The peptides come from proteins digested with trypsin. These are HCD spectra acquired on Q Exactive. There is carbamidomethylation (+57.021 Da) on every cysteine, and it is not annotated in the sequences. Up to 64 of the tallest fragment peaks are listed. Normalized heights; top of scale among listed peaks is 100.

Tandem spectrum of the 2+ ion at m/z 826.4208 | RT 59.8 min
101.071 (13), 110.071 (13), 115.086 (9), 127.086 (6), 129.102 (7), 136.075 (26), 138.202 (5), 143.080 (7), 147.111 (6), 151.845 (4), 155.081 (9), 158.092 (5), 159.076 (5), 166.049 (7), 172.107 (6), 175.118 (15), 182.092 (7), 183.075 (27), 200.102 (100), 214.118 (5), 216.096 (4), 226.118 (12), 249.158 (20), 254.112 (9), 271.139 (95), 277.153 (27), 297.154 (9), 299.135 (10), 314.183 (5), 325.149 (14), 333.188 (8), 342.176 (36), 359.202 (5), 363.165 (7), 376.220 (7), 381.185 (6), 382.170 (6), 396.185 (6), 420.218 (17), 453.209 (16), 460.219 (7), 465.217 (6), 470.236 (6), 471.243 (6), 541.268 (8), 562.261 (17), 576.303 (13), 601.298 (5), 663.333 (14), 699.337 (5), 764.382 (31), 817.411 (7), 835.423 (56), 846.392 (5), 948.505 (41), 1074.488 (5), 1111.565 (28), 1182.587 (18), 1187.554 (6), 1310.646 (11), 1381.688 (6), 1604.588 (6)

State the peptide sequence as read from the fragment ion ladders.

The 2+ precursor ion, m/z 826.4208, has neutral mass 1650.827 Da.

y series read C-terminus first; origin at water plus a proton (19.018):
y1 175.118: +156.100 = R
y3 333.188: +158.070 = possibly A + S, or G + T (order not shown)
y4 420.218: +87.030 = S
y 576.303: +156.085 = possibly R, or G + V (order not shown)
y 663.333: +87.030 = S
y 764.382: +101.049 = T
y 835.423: +71.041 = A
y 948.505: +113.082 = L/I
y 1111.565: +163.060 = Y
y 1182.587: +71.022 = A
y 1310.646: +128.059 = Q
y 1381.688: +71.042 = A
From the end of the y ladder to the whole peptide (MH+): 270.15 = possibly N + R (order not shown)

b series, N-terminal end first, starting from the mass of a proton (1.007):
b2 200.102: +199.095 = possibly A + Q (order not shown)
b3 271.139: +71.037 = A
b4 342.176: +71.037 = A
b5 470.236: +128.060 = Q
b6 541.268: +71.032 = A
b8 817.411: +276.143 = possibly L/I + Y (order not shown)

The steps fix <gap 199.095>AAQAYLATS<gap 156.085>S<gap 158.070>R, where a mass stands for residues that they leave open. Any L could be I.

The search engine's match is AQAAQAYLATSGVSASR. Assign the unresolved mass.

Gap 199.095 -> AQ (199.096)
Gap 156.085 -> GV (156.090)
Gap 158.070 -> AS (158.069)
Whole peptide: calculated 1650.833 Da, measured 1650.827.

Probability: 99%
Labelled peaks:
101.071  imm Q
115.086  int. AA-CO
136.075  imm Y
143.080  int. AA
158.092  y1-NH3
159.076  int. SA
172.107  a2
175.118  y1
182.092  b2-H2O
183.075  b2-NH3
200.102  b2
249.158  int. YL-CO
254.112  b3-NH3
271.139  b3
277.153  int. YL
314.183  a4
325.149  b4-NH3
333.188  y3
342.176  b4
363.165  int. QAY
420.218  y4
453.209  b5-NH3
470.236  b5
541.268  b6
576.303  y6
663.333  y7
764.382  y8
817.411  b8
835.423  y9
948.505  y10
1111.565  y11
1182.587  y12
1310.646  y13
1381.688  y14